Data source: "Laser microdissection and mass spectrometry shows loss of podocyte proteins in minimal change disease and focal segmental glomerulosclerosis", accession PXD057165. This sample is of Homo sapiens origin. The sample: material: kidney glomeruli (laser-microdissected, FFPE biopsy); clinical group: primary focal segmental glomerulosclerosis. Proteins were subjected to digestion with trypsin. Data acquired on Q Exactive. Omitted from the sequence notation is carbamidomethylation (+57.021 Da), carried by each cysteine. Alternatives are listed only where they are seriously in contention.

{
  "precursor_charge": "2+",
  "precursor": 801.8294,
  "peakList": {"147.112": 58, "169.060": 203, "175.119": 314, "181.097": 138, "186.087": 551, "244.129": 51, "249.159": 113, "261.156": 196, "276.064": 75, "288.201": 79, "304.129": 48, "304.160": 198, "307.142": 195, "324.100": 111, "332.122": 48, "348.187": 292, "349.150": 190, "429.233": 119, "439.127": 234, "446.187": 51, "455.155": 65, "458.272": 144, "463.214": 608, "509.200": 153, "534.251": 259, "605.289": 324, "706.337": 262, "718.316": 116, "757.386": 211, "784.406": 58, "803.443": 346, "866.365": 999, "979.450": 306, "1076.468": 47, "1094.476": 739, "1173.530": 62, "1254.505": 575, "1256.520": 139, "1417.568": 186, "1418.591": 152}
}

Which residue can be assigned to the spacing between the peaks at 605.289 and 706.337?
Subtraction gives 101.048, which matches the residue mass of threonine (T) (101.048).

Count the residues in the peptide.
14 residues long.

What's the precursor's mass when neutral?
The value is 1601.644 Da, the product of (m/z − 1.00728) and 2.

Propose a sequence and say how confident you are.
{"GQYCDICTAAN(deam)SNK": "very high, 98%"}

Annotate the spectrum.
147.112: y1
169.060: b2-NH3
186.087: b2
244.129: y2-NH3
261.156: y2
276.064: int. CD
324.100: int. YC
332.122: b3-NH3
348.187: y3
349.150: b3
439.127: int. YCD
446.187: y4-NH3
463.214: y4
534.251: y5
605.289: y6
706.337: y7
866.365: y8
979.450: y9
1076.468: y10-H2O
1094.476: y10
1254.505: y11
1417.568: y12

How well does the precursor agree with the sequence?
That is an error of -0.5 ppm, since the calculated m/z is 801.8298.